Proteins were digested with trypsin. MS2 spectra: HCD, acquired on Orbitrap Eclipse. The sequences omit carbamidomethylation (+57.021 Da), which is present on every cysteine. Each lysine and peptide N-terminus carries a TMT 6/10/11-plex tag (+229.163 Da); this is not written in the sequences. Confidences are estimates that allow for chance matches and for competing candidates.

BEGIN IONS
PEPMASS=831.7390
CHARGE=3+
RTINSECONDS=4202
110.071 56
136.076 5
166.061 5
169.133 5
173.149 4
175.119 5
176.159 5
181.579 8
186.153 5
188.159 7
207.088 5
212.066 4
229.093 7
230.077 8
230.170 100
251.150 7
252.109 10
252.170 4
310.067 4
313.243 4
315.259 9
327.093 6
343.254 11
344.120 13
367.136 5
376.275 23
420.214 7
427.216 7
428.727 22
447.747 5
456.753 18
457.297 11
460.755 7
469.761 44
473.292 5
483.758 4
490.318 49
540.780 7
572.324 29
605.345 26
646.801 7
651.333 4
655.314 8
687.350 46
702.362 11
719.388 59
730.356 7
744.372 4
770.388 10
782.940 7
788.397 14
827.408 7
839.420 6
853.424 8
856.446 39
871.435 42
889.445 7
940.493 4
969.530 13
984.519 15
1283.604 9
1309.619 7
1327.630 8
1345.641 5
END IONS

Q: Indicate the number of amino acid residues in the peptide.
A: Its length is 17 residues.

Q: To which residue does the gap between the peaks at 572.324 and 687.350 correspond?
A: Observed difference: 115.026. Matching residue: aspartate (D). Residue mass: 115.027.

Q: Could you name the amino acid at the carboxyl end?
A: Lysine, K.

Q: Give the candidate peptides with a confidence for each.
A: LNDDTT[+79.9663]INNDVIHNDNK, probability 85% / LNDDT[+79.9663]TINNDVIHNDNK, probability 10%

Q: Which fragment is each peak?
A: 376.275 -> y1+; 490.318 -> y2+; 605.345 -> y3+; 719.388 -> y4+; 856.446 -> y5+; 428.727 -> y5++; 969.530 -> y6+; 343.254 -> b1+; 457.297 -> b2+; 572.324 -> b3+; 687.350 -> b4+; 788.397 -> b5+; 473.292 -> y2-NH3+; 702.362 -> y4-NH3+; 839.420 -> y5-NH3+; 420.214 -> y5-NH3++; 770.388 -> b5-H2O+; 871.435 -> b6-H3PO4+; 984.519 -> b7-H3PO4+; 1327.630 -> b10-H3PO4+; 315.259 -> a1+; 229.093 -> int NN; 230.077 -> int ND; 251.150 -> int IH; 252.109 -> int HN; 344.120 -> int NND; 367.136 -> int HND; 110.071 -> immonium H; 230.170 -> intact tag